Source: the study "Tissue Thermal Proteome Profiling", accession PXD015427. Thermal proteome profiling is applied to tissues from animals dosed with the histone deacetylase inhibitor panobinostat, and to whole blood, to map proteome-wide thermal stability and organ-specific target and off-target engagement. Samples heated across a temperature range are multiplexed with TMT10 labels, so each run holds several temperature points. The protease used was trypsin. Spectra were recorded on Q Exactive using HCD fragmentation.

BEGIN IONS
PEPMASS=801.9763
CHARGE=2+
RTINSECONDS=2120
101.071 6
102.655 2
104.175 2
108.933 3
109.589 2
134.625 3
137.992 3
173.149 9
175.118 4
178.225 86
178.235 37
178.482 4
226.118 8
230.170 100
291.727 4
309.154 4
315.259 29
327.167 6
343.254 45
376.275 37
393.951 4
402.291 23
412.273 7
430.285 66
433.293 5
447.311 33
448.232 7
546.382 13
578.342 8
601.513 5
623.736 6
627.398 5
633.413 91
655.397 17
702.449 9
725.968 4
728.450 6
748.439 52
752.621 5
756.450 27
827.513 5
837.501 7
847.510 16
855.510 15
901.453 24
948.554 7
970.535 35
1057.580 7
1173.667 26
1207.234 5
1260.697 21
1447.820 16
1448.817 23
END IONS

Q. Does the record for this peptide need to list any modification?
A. Yes, the peptide has a TMT 6/10/11-plex tag on the N-terminus, deamidation on N7 and a TMT 6/10/11-plex tag on K11.

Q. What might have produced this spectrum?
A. [TMT6plex]-LSPQTVN[Deamidated]SVAK[TMT6plex] [very strong, 99%]

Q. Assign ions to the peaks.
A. imm. Q 101.071, internal PQ 226.118, cleaved tag 230.170, internal PQT-H2O 309.154, a1 315.259, internal PQT 327.167, b1 343.254, y1 376.275, a2 402.291, b2-H2O 412.273, b2 430.285, y2 447.311, y3 546.382, a4 627.398, y4 633.413, b4 655.397, a5 728.450, y5 748.439, b5 756.450, a6 827.513, b6-H2O 837.501, y6 847.510, b6 855.510, y7 948.554, b7 970.535, b8 1057.580, y9 1173.667, y10 1260.697

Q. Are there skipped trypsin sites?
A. Missed cleavages: none.